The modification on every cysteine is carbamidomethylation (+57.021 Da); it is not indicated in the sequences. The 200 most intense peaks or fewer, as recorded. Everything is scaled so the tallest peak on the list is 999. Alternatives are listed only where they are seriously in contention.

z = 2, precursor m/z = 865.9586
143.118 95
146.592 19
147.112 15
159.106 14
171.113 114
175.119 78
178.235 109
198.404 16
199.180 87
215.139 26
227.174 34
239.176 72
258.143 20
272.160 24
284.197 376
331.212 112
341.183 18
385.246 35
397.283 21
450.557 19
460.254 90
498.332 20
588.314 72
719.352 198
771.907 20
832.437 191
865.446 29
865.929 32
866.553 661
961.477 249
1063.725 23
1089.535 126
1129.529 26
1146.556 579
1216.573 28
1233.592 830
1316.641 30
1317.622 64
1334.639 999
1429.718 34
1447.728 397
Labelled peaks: 175.119 y1 | 331.212 y3 | 460.254 y4 | 588.314 y5 | 719.352 y6 | 832.437 y7 | 961.477 y8 | 1089.535 y9 | 1146.556 y10 | 1233.592 y11 | 1334.639 y12 | 1447.728 y13 | 171.113 b2 | 284.197 b3 | 397.283 b4 | 498.332 b5 | 1129.529 y10-NH3 | 1216.573 y11-NH3 | 1316.641 y12-H2O | 1317.622 y12-NH3 | 1429.718 y13-H2O | 771.907 y14-H2O²⁺ | 143.118 a2 | 199.180 internal-II-CO | 215.139 internal-LT | 227.174 internal-II
Sequence: GIILTSGQEIMQEGVR
P(correct): 99%
Runners-up: none
PTMs: none | Calculated monoisotopic mass: 1729.9033 Da | Matched intensity: 82% | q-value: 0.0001 | Measured neutral mass: 1729.903 Da

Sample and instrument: Species in the dataset: Spodoptera frugiperda and Trichoplusia ni. The sample: strain: High Five; material: cells; extract: tryptic peptides, high pH reversed-phase prefractionated; method: MaxQuant Andromeda peak list, HCD FTMS. The proteins were cleaved with trypsin. Peaks come from MaxQuant's processed lists, in which most multiply charged fragments are given as 1+.